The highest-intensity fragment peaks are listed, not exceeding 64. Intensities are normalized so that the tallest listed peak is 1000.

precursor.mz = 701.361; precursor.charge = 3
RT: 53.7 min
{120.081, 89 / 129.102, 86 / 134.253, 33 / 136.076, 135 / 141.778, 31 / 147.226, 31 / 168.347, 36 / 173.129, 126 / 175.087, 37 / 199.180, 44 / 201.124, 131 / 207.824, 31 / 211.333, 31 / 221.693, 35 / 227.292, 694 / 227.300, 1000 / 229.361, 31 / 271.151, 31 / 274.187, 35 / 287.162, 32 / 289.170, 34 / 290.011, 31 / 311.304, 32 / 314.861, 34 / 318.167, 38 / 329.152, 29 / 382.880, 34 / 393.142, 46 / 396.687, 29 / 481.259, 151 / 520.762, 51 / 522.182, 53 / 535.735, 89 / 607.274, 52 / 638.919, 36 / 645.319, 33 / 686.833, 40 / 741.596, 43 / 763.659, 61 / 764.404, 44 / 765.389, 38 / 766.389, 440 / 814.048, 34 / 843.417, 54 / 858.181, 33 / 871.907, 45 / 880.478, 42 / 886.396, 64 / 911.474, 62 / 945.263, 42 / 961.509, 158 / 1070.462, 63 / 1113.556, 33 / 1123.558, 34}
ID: NAVH[Oxidation]VNLFETPVEAQYVR
Conf.: 35%
Runners-up: another sequence or form (prob. 65%)
Precursor neutral mass: 2101.061 Da
Ion assignments: 120.081: imm. F; 136.076: imm. Y; 274.187: y(2); 481.259: y(8)^2+; 520.762: b(9)^2+; 764.404: b(7); 765.389: y(6); 911.474: b(8); 961.509: y(8); 1123.558: b(10)-H2O

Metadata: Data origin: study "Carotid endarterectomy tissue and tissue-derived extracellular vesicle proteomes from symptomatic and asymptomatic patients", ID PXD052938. The sample analysed here came from Homo sapiens. Digestion of the proteins employed trypsin. For these measurements the instrument was Orbitrap Exploris 480 and fragmentation was done by HCD.